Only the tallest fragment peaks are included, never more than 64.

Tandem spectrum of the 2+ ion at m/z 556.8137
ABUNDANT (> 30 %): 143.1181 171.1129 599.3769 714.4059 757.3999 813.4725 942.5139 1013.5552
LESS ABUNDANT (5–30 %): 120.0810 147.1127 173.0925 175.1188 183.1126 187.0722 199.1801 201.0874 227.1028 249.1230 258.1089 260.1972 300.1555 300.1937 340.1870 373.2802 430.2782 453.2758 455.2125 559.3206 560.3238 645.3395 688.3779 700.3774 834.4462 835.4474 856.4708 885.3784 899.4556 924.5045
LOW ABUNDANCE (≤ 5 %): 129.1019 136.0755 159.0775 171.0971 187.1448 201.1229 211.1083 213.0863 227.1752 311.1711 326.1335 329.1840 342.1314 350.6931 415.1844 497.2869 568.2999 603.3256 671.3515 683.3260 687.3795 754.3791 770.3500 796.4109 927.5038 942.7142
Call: VAEVDPELLK, 99%
Calculated mass: 1111.6125 Da | Explained intensity: 62% | Cleavages seen: 8 of 9 | Organism: Trichoplusia ni | Precursor neutral mass: 1111.613 Da | Order taken from the database: P6-E7
Fragment assignments: 147.1127 [y1], 260.1972 [y2], 373.2802 [y3], 599.3769 [y5], 300.1937 [y5²⁺], 714.4059 [y6], 813.4725 [y7], 942.5139 [y8], 1013.5552 [y9], 171.1129 [b2], 300.1555 [b3], 129.1019 [y1-H2O], 924.5045 [y8-H2O], 143.1181 [a2], 173.0925 [internal AE-CO], 199.1801 [internal LL-CO], 201.0874 [internal AE], 213.0863 [internal DP], 227.1028 [internal PE], 227.1752 [internal LL], 340.1870 [internal PEL], 342.1314 [internal DPE], 415.1844 [internal AEVD], 455.2125 [internal DPEL]

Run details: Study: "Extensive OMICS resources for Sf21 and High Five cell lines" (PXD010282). The study's record names Spodoptera frugiperda and Trichoplusia ni. Cleavage enzyme: trypsin. Fragment m/z values are singly charged equivalents where a charge could be assigned, and as recorded otherwise.